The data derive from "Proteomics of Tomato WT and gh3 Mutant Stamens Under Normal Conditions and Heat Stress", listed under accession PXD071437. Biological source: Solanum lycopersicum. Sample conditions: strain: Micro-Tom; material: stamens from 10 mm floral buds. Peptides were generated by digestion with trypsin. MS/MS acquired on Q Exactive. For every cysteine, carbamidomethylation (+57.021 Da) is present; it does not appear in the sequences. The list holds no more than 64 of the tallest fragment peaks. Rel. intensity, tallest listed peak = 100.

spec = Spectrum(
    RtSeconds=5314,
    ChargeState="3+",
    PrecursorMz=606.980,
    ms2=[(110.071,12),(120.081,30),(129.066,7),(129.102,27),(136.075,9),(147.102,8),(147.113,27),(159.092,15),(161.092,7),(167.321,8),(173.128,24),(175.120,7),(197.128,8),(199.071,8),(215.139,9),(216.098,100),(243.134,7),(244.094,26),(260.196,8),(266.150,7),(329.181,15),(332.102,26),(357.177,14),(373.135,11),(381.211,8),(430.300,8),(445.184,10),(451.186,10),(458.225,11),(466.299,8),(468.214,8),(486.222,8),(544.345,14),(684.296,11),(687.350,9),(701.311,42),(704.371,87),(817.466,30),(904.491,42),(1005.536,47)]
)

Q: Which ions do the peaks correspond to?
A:
y1 +K 147.113
y2 +L 260.196
y4 +GI 430.300
y5 +N 544.345
y6 +C 704.371
y7 +I 817.466
y8 +S 904.491
y9 +T 1005.536
b2 +SQ 216.098
b3 +I 329.181
b4 +E 458.225
b6 +NE 701.311
y1-H2O 129.102
y6-NH3 687.350
b2-NH3 199.071
int. LT-H2O 197.128
int. LT 215.139
int. IE 243.134
int. EN 244.094
int. CNG 332.102
int. IEN 357.177
int. ENE 373.135
int. ICNG 445.184
int. IENE 486.222

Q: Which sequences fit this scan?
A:
1. SQIENELTSICNGILK (0.99)